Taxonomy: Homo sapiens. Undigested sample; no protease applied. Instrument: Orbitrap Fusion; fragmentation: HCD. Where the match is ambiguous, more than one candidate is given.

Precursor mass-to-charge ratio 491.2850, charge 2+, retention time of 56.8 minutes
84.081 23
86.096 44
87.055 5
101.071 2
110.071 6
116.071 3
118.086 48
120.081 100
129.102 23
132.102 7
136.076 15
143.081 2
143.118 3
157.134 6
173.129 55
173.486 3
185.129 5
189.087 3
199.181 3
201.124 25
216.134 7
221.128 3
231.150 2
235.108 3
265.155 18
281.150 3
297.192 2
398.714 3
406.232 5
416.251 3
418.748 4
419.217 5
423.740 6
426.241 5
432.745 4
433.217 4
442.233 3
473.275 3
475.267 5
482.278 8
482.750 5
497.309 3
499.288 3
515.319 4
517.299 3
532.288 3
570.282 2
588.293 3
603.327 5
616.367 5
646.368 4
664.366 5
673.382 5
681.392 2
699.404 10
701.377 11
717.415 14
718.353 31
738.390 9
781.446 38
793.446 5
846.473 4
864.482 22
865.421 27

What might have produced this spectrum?
SLSKVTTFV, almost certain, 99%

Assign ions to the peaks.
84.081 imm(K-NH3), 86.096 imm(L/I), 118.086 y1, 120.081 imm(F), 173.129 a2, 201.124 b2, 216.134 internal SK, 265.155 y2, 416.251 b4, 423.740 b8-H2O 2+, 432.745 b8 2+, 482.278 precursor-H2O 2+, 497.309 b5-H2O, 515.319 b5, 616.367 b6, 699.404 b7-H2O, 717.415 b7, 781.446 y7, 846.473 b8-H2O, 864.482 b8

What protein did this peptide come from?
Synergin gamma (SYNRG, Q9UMZ2), residues 943 to 951.

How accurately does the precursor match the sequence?
By calculation the m/z is 491.2844, which means an error of +1.2 ppm.